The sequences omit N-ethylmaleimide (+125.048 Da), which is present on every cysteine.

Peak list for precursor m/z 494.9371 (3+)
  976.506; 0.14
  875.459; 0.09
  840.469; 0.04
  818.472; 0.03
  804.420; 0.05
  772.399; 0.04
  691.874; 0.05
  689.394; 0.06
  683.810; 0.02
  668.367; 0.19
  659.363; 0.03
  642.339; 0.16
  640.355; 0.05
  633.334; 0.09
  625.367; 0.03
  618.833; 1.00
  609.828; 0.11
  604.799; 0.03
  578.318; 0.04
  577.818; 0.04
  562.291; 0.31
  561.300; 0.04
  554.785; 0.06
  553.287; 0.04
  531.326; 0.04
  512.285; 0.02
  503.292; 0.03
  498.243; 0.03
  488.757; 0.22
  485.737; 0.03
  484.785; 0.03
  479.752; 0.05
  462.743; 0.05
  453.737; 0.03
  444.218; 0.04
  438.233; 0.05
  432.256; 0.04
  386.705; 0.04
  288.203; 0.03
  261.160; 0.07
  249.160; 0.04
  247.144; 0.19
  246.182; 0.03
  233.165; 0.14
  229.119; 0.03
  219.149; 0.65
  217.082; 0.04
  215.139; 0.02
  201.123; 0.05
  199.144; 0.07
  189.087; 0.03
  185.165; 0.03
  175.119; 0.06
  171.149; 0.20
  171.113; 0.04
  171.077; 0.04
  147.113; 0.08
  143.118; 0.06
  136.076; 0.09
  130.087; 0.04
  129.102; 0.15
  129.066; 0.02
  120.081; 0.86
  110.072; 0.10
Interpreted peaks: 147.113: y1; 432.256: y3; 561.300: y4; 689.394: y5; 804.420: y6; 875.459: y7; 438.233: y7(2+); 976.506: y8; 488.757: y8(2+); 562.291: y9(2+); 618.833: y10(2+); 668.367: y11(2+); 247.144: b2; 129.102: y1-H2O; 130.087: y1-NH3; 479.752: y8-H2O(2+); 553.287: y9-H2O(2+); 609.828: y10-H2O(2+); 659.363: y11-H2O(2+); 219.149: a2; 233.165: internal-LF-CO; 261.160: internal-LF; 120.081: immonium F
Candidate: FVLFTADKEREK
Reliability: 0.99
Chemical formula: C68H107N17O20
Precursor mass error: +1.1 ppm
Matched intensity: 70%
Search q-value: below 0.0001
Observed mass: 1481.789 Da

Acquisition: Organism: Drosophila melanogaster. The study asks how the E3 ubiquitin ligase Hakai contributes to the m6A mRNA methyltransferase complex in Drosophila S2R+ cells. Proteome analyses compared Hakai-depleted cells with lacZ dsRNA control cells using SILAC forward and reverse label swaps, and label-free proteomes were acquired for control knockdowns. Experimental condition: strain: S2R+; material: cells; genotype: control knockdown (lacZ dsRNA). Enzyme: trypsin. Fragmentation was carried out by HCD, with Q Exactive Plus as the instrument.